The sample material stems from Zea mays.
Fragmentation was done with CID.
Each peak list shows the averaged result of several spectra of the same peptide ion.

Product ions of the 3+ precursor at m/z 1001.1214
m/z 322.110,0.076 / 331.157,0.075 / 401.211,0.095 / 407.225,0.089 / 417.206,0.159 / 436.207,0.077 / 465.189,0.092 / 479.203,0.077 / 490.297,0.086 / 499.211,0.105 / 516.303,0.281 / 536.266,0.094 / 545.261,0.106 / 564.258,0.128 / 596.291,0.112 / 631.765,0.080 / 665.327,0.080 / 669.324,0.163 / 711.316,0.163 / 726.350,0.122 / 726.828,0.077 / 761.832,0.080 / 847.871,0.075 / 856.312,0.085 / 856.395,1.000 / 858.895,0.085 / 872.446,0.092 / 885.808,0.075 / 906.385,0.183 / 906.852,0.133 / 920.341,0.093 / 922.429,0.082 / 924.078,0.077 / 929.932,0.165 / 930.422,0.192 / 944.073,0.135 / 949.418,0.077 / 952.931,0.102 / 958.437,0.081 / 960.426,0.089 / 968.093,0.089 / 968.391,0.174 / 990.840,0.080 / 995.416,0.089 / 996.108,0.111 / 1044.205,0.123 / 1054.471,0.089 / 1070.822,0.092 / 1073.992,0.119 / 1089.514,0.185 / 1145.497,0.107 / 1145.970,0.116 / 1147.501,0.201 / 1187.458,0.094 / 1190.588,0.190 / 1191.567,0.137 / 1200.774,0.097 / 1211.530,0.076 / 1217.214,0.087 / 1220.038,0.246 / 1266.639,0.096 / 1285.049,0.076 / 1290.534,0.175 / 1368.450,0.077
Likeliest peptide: AYTVEFGSC[Carbamidomethyl]QFPYNFTGC[Carbamidomethyl]QDLAKQK[Acetyl]
Estimated confidence: likely, 75%
Runners-up: AYTVEFGSC[Carbamidomethyl]QFPYNFTGC[Carbamidomethyl]QDLAK[Acetyl]QK [unlikely, 15%]
The site of the modification is ambiguous.
Taxon: Zea mays
Annotated peaks under the best match:
m/z 322.110,0.076 <?> / 331.157,0.075 <?> / 401.211,0.095 <?> / 407.225,0.089 <?> / 417.206,0.159 <b4-H2O> / 436.207,0.077 <?> / 465.189,0.092 <?> / 479.203,0.077 <?> / 490.297,0.086 <?> / 499.211,0.105 <?> / 516.303,0.281 <y4> / 536.266,0.094 <y9-H2O^2> / 545.261,0.106 <y9^2> / 564.258,0.128 <b5> / 596.291,0.112 <?> / 631.765,0.080 <?> / 665.327,0.080 <?> / 669.324,0.163 <y11^2> / 711.316,0.163 <b6> / 726.350,0.122 <y12^2> / 726.828,0.077 <?> / 761.832,0.080 <?> / 847.871,0.075 <y14-NH3^2> / 856.312,0.085 <?> / 856.395,1.000 <y14^2> / 858.895,0.085 <?> / 872.446,0.092 <y7> / 885.808,0.075 <?> / 906.385,0.183 <?> / 906.852,0.133 <?> / 920.341,0.093 <?> / 922.429,0.082 <?> / 924.078,0.077 <?> / 929.932,0.165 <y15^2> / 930.422,0.192 <y15^2 isotope> / 944.073,0.135 <?> / 949.418,0.077 <?> / 952.931,0.102 <?> / 958.437,0.081 <?> / 960.426,0.089 <?> / 968.093,0.089 <?> / 968.391,0.174 <?> / 990.840,0.080 <?> / 995.416,0.089 <prec-NH3^3> / 996.108,0.111 <?> / 1044.205,0.123 <?> / 1054.471,0.089 <?> / 1070.822,0.092 <?> / 1073.992,0.119 <y17^2> / 1089.514,0.185 <y9> / 1145.497,0.107 <?> / 1145.970,0.116 <y19^2> / 1147.501,0.201 <?> / 1187.458,0.094 <?> / 1190.588,0.190 <y10> / 1191.567,0.137 <?> / 1200.774,0.097 <?> / 1211.530,0.076 <?> / 1217.214,0.087 <?> / 1220.038,0.246 <?> / 1266.639,0.096 <?> / 1285.049,0.076 <?> / 1290.534,0.175 <b11> / 1368.450,0.077 <?>